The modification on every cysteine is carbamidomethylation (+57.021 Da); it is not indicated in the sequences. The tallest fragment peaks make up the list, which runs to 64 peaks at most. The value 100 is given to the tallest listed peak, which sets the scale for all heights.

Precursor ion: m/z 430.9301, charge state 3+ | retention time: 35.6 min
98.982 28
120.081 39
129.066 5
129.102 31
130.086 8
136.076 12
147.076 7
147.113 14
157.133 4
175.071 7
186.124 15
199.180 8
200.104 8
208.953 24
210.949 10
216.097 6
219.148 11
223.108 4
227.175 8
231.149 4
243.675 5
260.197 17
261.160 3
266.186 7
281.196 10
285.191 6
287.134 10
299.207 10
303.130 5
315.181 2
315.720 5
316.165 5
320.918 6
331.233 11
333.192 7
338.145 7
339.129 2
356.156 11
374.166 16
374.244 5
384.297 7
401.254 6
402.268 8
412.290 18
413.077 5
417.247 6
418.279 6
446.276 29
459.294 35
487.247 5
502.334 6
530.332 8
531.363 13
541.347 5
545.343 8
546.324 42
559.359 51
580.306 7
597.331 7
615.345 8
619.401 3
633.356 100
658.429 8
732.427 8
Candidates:
1. GKIIFVSSGAAIK, firm
Mods: none
Monoisotopic mass: 1289.7707 Da
Error: -1.7 ppm
Intensity explained: 67%
Organism: Sordaria macrospora
Neutral mass: 1289.768 Da
Residues whose order the peaks leave open: G1-K2
Annotation: imm F = 120.081; int(GA) = 129.066; y(1)-18 = 129.102; y(1)-17 = 130.086; int(SS-28) = 147.076; y(1) = 147.113; int(SS) = 175.071; b(2) = 186.124; int(II-28) = 199.180; int(GAA) = 200.104; int(SGA) = 216.097; int(II) = 227.175; y(2) = 260.197; int(IF) = 261.160; b(3)-18 = 281.196; int(SGAA) = 287.134; b(3) = 299.207; int(SSGA) = 303.130; y(3) = 331.233; int(IIF) = 374.244; a(4) = 384.297; y(4) = 402.268; b(4) = 412.290; y(5) = 459.294; int(KIIF) = 502.334; a(5) = 531.363; b(5)-18 = 541.347; y(6) = 546.324; b(5) = 559.359; y(7)-18 = 615.345; y(7) = 633.356; b(6) = 658.429; y(8) = 732.427

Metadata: The sample was taken from Sordaria macrospora. The sample: strain: R19027 (wild type); genotype: wild type; genome: PRJNA391581; material: mycelium; time: 7 days; medium: BMM liquid medium; method: trypsin digestion, pH 8. Digestion was done with trypsin.